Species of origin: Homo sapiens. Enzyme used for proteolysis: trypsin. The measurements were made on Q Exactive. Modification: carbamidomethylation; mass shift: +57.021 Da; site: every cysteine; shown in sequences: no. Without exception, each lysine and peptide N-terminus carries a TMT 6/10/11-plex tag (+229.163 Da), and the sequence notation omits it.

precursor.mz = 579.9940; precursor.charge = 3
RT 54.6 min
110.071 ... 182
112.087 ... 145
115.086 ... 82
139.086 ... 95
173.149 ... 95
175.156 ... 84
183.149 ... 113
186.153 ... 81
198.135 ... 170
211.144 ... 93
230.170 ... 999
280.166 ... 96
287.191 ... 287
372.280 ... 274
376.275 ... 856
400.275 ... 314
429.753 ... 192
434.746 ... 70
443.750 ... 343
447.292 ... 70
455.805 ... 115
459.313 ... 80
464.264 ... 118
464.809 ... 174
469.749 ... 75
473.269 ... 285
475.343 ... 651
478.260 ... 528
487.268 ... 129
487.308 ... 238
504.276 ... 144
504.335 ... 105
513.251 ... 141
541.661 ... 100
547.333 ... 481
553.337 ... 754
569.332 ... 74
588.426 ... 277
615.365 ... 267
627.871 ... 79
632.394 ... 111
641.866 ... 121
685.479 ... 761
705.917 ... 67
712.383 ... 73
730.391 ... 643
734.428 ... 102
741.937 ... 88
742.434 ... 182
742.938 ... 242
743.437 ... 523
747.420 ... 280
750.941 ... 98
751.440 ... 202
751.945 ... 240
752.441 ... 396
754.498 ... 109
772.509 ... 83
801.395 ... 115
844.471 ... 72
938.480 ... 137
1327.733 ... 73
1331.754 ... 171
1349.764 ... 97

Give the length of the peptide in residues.
11 residues.

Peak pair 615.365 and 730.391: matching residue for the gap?
The gap equals 115.026 and corresponds to aspartate (D), which has a residue mass of 115.027.

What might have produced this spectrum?
  GISQDRS[+79.9663]PLVK, near certain, 99%

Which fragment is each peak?
230.170 → whole tag
376.275 → y1
685.479 → y4
475.343 → y2
730.391 → b5
478.260 → b7-H3PO4++
547.333 → parent-H3PO4+++
443.750 → b6++
400.275 → b2
287.191 → b1
588.426 → y3
372.280 → a2
615.365 → b4
487.308 → b3
112.087 → imm R-NH3
455.805 → y6-H3PO4++
183.149 → int(PL-CO)
754.498 → y5-H3PO4
211.144 → int(PL)
459.313 → a3
712.383 → b5-H2O
434.746 → b6-H2O++

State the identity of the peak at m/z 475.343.
m/z 475.343 is assigned as y2, that is, the last 2 residues (VK), charge 1+.

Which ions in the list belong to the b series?
b1, b2, b3, b4, b5 and b6.

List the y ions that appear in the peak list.
y1, y2, y3 and y4.

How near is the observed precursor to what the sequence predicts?
We calculate m/z 579.9937, so the error is +0.6 ppm.